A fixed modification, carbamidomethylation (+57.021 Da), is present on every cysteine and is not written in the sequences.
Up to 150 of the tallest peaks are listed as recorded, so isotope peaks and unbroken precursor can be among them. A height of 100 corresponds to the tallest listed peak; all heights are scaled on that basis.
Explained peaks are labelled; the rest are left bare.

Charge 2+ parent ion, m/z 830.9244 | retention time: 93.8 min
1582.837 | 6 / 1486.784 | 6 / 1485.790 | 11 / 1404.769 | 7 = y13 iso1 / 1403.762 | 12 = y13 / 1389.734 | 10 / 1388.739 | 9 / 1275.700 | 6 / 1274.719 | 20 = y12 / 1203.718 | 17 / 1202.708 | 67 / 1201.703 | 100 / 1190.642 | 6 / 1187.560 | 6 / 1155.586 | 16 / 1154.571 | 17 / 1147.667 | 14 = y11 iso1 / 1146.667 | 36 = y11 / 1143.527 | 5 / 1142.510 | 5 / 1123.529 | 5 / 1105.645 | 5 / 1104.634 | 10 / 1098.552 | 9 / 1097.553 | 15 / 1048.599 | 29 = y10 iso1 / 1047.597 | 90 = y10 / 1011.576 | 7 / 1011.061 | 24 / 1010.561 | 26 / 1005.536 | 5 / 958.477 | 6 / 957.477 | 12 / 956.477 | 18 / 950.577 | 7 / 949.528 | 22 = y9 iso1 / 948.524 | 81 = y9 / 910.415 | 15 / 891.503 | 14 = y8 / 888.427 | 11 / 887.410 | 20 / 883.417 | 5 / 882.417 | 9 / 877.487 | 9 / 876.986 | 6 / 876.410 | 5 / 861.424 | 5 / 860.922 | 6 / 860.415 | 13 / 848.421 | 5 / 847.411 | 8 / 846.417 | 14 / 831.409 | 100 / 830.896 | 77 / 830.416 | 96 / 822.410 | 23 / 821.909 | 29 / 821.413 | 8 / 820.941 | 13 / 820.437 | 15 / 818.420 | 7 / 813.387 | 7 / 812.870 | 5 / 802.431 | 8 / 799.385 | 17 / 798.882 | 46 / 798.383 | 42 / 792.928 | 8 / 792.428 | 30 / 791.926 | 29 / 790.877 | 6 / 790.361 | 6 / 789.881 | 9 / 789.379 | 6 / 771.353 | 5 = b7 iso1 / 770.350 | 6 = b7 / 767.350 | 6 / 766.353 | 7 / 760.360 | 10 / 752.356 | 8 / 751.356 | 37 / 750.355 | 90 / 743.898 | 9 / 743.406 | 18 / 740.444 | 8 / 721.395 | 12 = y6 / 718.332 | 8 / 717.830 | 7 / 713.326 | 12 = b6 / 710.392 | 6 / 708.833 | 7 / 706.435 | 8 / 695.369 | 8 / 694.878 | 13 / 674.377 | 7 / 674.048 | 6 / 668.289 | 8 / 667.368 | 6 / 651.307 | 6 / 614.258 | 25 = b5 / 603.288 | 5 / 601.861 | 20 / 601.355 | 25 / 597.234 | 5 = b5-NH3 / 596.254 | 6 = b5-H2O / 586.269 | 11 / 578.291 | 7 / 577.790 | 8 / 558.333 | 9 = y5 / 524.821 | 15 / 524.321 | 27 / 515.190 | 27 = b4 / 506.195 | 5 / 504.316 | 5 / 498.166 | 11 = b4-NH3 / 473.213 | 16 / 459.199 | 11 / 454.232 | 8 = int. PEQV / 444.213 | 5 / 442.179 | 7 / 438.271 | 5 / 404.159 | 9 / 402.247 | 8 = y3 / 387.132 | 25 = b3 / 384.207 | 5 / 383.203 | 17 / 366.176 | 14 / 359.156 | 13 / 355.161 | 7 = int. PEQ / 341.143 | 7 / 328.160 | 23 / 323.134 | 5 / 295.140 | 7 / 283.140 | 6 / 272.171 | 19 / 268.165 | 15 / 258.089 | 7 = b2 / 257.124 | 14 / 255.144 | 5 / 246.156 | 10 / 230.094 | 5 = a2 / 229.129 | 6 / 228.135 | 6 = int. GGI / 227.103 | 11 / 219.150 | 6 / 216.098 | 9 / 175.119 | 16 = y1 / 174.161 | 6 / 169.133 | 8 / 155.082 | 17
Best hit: CPEQVVGGIYGVLNR
Match probability: 0.99
Molecular formula: C72H117N21O22S
Error: -3.6 ppm
Share of listed intensity explained: 22%
Neutral mass: 1659.834 Da
Order not shown by the fragments: C1-P2, G8-I9, G11-V12, L13-N14

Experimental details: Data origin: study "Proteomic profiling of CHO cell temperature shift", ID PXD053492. The sample was prepared from Cricetulus griseus. The sample: strain: CHO-K1 (monoclonal antibody producing); material: cells; medium: SFM-II; treatment: 37 °C (no shift). The digest was prepared with trypsin. Measured on Orbitrap Eclipse (HCD).